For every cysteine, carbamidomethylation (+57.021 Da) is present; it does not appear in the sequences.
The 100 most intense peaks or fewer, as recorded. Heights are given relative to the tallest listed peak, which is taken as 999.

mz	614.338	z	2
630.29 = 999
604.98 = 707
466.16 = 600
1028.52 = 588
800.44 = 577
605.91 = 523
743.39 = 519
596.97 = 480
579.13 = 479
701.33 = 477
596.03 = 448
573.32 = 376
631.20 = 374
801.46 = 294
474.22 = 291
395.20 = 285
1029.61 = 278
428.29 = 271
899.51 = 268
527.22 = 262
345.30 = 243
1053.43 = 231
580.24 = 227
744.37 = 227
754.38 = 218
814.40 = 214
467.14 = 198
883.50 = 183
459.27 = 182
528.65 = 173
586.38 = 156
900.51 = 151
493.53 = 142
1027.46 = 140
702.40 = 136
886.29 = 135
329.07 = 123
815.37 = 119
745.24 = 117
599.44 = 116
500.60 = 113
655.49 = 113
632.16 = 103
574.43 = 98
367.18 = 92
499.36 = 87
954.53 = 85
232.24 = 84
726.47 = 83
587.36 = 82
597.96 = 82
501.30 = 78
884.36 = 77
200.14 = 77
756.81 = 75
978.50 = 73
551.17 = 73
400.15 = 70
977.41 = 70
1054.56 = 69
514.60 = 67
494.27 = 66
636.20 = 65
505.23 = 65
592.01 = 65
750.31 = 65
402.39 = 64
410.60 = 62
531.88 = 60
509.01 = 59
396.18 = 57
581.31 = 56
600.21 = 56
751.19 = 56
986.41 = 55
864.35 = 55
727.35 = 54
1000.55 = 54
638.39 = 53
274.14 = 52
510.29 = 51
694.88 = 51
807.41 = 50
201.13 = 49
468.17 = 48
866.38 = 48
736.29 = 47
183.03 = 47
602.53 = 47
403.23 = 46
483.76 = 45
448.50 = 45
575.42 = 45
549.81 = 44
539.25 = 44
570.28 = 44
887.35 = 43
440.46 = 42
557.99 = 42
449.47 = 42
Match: AQEVVQVEAVR (99%)
Modified residues: none; Elemental formula: C52H90N16O18; Calculated monoisotopic mass: 1226.6619 Da; Explained intensity: 42%; Bonds covered: 10 of 10; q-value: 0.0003
Fragment assignments:
- 274.14: y2 +VR
- 345.30: y3 +A
- 474.22: y4 +E
- 573.32: y5 +V
- 701.33: y6 +Q
- 800.44: y7 +V
- 899.51: y8 +V
- 1028.52: y9 +E
- 579.13: y10++ +Q
- 200.14: b2 +AQ
- 329.07: b3 +E
- 428.29: b4 +V
- 527.22: b5 +V
- 754.38: b7 +QV
- 883.50: b8 +E
- 954.53: b9 +A
- 1053.43: b10 +V
- 183.03: b2-NH3
- 510.29: b5-NH3
- 736.29: b7-H2O
- 866.38: b8-NH3
- 400.15: a4
- 604.98: precursor-H2O++
- 574.43: y5 iso1
- 702.40: y6 iso1
- 801.46: y7 iso1
- 884.36: b8 iso1
- 900.51: y8 iso1
- 1029.61: y9 iso1
- 1054.56: b10 iso1

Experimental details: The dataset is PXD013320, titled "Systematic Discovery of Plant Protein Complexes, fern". In terms of species, the sample is from Ceratopteris richardii. Conditions of this sample: run type: fraction series; material: frond extract; extract: native extract, size exclusion chromatography. The sample was digested using trypsin. Instrument for these spectra: Orbitrap Fusion. Expect fragment mass errors of up to 0.5 m/z.